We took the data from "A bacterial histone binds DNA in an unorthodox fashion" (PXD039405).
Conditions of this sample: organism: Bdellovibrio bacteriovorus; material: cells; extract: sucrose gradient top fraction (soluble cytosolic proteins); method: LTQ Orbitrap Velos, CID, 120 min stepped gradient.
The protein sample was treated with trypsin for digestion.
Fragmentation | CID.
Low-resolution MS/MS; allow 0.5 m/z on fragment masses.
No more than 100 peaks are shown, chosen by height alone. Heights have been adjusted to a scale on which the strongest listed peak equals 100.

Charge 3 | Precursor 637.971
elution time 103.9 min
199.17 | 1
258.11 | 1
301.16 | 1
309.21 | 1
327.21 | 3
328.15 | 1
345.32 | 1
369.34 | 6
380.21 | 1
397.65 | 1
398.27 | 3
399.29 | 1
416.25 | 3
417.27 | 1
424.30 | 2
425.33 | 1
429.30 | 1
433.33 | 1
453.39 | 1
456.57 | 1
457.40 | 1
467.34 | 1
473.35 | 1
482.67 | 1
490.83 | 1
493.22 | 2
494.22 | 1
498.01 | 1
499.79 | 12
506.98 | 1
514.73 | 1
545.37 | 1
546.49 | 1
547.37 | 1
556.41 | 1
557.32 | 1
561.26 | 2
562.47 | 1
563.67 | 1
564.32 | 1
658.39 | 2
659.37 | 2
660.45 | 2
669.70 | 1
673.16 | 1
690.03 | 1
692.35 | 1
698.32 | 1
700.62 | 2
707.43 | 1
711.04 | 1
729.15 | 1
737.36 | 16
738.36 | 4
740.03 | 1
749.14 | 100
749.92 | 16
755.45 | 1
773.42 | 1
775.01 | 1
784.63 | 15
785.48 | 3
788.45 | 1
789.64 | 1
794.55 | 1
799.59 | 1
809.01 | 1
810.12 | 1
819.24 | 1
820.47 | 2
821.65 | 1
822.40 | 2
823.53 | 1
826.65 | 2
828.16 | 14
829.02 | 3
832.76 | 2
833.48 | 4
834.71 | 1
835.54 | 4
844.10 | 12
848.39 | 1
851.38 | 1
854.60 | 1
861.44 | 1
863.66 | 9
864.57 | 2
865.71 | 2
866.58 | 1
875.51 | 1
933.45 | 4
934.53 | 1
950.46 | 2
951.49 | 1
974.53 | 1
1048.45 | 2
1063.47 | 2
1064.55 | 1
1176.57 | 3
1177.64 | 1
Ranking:
#1 ADASAPC[Carbamidomethyl]LVDVDHPFAAR, 99%
Molecular formula: C82H126N24O27S
Monoisotopic mass: 1910.8945 Da
Matched intensity: 48%
Cleavages seen: 5 of 17
Precursor neutral mass: 1910.891 Da
Residues the ladder does not order: A1-D2, P6-H13, P14-R18
What each peak is: 749.14 is y13^2+, 784.63 is y14^2+, 828.16 is y15^2+, 499.79 is y13^3+, 863.66 is y16^2+, 416.25 is b5, 327.21 is b4-H2O, 561.26 is y5, 417.27 is b5 M+1